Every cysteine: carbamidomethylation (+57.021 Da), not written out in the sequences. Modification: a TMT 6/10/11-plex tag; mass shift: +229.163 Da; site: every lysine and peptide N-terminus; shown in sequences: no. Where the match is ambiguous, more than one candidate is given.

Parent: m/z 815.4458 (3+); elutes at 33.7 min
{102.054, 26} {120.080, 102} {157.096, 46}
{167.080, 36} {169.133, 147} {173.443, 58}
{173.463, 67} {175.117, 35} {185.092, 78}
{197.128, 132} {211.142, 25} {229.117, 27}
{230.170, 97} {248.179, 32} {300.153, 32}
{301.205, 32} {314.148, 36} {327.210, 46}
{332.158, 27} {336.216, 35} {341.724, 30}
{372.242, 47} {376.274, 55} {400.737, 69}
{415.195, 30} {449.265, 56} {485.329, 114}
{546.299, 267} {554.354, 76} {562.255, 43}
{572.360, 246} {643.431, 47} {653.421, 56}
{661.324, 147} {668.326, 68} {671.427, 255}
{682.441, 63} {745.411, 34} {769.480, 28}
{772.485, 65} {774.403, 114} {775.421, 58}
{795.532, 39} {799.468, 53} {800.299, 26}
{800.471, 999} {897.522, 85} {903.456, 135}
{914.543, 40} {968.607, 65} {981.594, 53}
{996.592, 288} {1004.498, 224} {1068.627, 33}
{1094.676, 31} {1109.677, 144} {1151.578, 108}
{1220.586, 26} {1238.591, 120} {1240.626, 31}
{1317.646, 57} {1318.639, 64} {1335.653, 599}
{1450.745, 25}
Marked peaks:
m/z 175.117: y1
m/z 546.299: y5
m/z 661.324: y6
m/z 774.403: y7
m/z 903.456: y8
m/z 1004.498: y9
m/z 1151.578: y10
m/z 1238.591: y11
m/z 1335.653: y12
m/z 668.326: y12++
m/z 301.205: b1
m/z 372.242: b2
m/z 485.329: b3
m/z 572.360: b4
m/z 671.427: b5
m/z 800.471: b6
m/z 897.522: b7
m/z 996.592: b8
m/z 1109.677: b9
m/z 1220.586: y11-H2O
m/z 1317.646: y12-H2O
m/z 1318.639: y12-NH3
m/z 554.354: b4-H2O
m/z 653.421: b5-H2O
m/z 643.431: a5
m/z 157.096: internal PS-CO
m/z 167.080: internal PS-H2O
m/z 169.133: internal PV-CO
m/z 185.092: internal PS
m/z 197.128: internal PV
m/z 211.142: internal LP
m/z 229.117: internal VE
m/z 314.148: internal PSF-H2O
m/z 332.158: internal PSF
m/z 102.054: imm(E)
m/z 120.080: imm(F)
m/z 230.170: whole tag
Best match: AALSVEPVLPSFTEIDSGNLR - secure, 99%
Molecular formula: C106[13C]4H179N26[15N]O35
Theoretical neutral mass: 2443.3161 Da
Error: -0.2 ppm
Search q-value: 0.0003
Order not shown by the fragments: S17-L20

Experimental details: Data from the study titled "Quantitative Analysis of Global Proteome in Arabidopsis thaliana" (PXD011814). Sample source (organism): Arabidopsis thaliana. The sample: material: seedling. The digesting enzyme was trypsin. Run on Q Exactive, fragmented with HCD.